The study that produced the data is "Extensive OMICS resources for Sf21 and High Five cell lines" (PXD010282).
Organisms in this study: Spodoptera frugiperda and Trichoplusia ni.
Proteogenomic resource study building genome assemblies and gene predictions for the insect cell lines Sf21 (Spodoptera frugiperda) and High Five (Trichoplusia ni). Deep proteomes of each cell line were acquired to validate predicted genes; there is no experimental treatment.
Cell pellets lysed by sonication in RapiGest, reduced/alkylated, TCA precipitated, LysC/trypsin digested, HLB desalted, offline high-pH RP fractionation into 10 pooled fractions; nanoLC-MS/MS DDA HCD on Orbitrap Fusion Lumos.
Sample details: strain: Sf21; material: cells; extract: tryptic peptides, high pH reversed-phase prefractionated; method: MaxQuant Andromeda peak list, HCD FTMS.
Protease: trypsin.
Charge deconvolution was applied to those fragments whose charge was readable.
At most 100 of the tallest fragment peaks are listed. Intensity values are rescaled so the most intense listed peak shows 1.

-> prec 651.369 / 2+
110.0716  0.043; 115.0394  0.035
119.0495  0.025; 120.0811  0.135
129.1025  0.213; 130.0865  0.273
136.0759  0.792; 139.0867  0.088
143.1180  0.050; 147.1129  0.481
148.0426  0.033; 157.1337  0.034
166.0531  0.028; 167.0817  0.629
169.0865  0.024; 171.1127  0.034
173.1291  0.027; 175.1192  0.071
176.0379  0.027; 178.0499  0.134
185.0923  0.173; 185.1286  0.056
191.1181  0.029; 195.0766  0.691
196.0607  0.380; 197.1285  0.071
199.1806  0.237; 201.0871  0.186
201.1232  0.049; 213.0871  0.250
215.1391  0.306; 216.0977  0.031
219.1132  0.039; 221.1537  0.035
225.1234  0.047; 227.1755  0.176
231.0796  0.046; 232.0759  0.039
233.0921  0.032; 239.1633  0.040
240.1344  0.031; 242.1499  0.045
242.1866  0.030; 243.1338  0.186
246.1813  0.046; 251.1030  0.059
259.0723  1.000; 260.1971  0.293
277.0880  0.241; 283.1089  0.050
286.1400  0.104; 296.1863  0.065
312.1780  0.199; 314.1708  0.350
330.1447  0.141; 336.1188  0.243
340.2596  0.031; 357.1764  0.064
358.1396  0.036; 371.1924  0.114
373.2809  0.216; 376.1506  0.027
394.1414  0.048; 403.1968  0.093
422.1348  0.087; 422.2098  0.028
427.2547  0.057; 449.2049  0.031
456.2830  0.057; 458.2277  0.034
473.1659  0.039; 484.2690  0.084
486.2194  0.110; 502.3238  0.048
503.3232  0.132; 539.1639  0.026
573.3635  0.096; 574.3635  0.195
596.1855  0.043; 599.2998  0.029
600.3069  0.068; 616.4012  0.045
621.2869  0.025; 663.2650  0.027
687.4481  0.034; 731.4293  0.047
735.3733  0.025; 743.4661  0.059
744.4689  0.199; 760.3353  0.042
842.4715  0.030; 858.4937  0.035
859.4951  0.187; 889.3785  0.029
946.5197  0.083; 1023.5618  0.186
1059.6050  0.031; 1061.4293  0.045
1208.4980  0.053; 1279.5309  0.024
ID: ELLSQDIGSIVK (99%)
Modified residues: none
Formula: C57H100N14O20
Cleavages seen: 8 of 11
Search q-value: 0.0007
Neutral mass: 1300.723 Da
Residues whose order the peaks leave open: E1-L2, G8-I10
Ions assigned: y1-H2O (129.1025), y1-NH3 (130.0865), y1 (147.1129), a2 (215.1391), b2-H2O (225.1234), b2 (243.1338), y2 (246.1813), y5 (503.3232), y6 (616.4012), y7 (731.4293), y8 (859.4951), y9 (946.5197), y10 (1059.6050)